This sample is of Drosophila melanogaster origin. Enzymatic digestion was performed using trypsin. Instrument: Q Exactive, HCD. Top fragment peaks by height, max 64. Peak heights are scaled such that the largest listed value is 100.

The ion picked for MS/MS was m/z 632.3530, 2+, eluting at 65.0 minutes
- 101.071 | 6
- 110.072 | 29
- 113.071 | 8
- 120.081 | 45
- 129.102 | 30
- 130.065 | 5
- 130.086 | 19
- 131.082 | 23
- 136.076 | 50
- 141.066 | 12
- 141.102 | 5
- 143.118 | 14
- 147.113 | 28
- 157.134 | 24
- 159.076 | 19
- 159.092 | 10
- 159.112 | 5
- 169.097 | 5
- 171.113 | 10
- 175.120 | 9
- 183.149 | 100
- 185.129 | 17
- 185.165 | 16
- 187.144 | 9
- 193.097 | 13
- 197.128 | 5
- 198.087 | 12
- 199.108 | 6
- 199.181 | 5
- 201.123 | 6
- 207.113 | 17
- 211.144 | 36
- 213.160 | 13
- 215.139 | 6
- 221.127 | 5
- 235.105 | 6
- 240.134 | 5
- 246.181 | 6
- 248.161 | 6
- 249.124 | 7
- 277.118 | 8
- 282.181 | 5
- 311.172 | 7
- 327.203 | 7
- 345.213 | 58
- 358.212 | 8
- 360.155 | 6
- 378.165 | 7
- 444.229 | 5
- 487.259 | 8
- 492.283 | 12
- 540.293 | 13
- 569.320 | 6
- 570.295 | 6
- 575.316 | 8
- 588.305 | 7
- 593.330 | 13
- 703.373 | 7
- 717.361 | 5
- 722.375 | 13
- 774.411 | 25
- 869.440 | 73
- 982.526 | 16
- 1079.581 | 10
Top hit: IAPIFETFPTK [99%]
Modified residues: none | Formula: C62H94N12O16 | Precursor error: +0.3 ppm | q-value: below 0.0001 | Precursor neutral mass: 1262.691 Da
Matched peaks: {"F immonium": 120.081, "y(1)-H2O": 129.102, "y(1)-NH3": 130.086, "y(1)": 147.113, "a(2)": 157.134, "b(2)": 185.129, "y(2)": 248.161, "b(3)": 282.181, "y(3)-H2O": 327.203, "y(3)": 345.213, "internal-PIF": 358.212, "internal-FET-H2O": 360.155, "internal-FET": 378.165, "internal-PIFE": 487.259, "y(4)": 492.283, "y(9) 2+": 540.293, "y(5)-H2O": 575.316, "internal-PIFET": 588.305, "y(5)": 593.330, "y(6)": 722.375, "y(7)": 869.440, "y(8)": 982.526, "y(9)": 1079.581}